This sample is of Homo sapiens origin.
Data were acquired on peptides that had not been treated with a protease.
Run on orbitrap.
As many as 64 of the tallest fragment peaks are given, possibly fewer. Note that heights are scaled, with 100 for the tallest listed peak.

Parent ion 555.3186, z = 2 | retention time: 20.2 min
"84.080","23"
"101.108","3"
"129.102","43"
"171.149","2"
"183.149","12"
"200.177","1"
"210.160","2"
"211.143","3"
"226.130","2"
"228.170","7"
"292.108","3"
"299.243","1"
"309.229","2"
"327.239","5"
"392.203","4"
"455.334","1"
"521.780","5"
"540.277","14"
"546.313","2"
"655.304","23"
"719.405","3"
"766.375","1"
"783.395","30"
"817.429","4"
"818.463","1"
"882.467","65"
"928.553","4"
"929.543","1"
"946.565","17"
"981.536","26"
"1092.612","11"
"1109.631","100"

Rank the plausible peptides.
* KVVKDTTRY | secure, 99%

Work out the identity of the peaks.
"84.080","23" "imm. K-NH3"
"101.108","3" "a1"
"129.102","43" "n/a"
"171.149","2" "n/a"
"183.149","12" "n/a"
"200.177","1" "a2"
"210.160","2" "b2-H2O"
"211.143","3" "b2-NH3"
"226.130","2" "n/a"
"228.170","7" "b2"
"292.108","3" "n/a"
"299.243","1" "a3"
"309.229","2" "b3-H2O"
"327.239","5" "b3"
"392.203","4" "y6++"
"455.334","1" "b4"
"521.780","5" "n/a"
"540.277","14" "y4"
"546.313","2" "parent-H2O++"
"655.304","23" "y5"
"719.405","3" "n/a"
"766.375","1" "y6-NH3"
"783.395","30" "y6"
"817.429","4" "n/a"
"818.463","1" "n/a"
"882.467","65" "y7"
"928.553","4" "b8"
"929.543","1" "n/a"
"946.565","17" "n/a"
"981.536","26" "y8"
"1092.612","11" "n/a"
"1109.631","100" "parent"

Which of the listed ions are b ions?
b2, b3, b4 and b8.

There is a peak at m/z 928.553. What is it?
The m/z 928.553 peak is b8, meaning the first 8 residues (KVVKDTTR), charge 1+.

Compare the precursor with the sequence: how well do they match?
Compared with the calculated m/z (555.3193), the error amounts to -1.3 ppm.